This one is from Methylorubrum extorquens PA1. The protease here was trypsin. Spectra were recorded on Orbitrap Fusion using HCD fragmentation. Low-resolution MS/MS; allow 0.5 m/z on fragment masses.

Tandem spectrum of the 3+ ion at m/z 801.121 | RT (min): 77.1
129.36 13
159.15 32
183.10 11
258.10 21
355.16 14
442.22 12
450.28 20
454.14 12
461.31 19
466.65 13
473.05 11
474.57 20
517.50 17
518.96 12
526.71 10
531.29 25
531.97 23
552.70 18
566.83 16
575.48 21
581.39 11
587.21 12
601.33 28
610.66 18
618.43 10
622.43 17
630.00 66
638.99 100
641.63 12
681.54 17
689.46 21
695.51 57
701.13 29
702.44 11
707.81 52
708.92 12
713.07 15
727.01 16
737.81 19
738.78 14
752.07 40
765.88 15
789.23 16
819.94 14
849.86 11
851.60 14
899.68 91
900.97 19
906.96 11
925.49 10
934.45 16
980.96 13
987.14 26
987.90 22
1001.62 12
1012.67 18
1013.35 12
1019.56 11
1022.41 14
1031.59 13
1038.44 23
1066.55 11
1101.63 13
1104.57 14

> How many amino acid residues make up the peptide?
It contains 25 residues.

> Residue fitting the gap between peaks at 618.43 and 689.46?
The two peaks differ by 71.03; this matches alanine (A), residue mass 71.04.

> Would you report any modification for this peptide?
No modification to report.

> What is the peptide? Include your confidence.
KAGHAGTLDPLASGILPIALGEATK
Match probability: 0.99
Alternatives: none in contention

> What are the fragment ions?
183.10 (b2-NH3) | 566.83 (b12++) | 601.33 (y6-NH3 or b13-H2O++) | 610.66 (b13++) | 618.43 (y6) | 630.00 (b14-H2O++) | 638.99 (b14++) | 689.46 (y7) | 695.51 (b15++) | 752.07 (b16++) | 851.60 (b9) | 899.68 (y9) | 1012.67 (y10) | 1101.63 (y23++)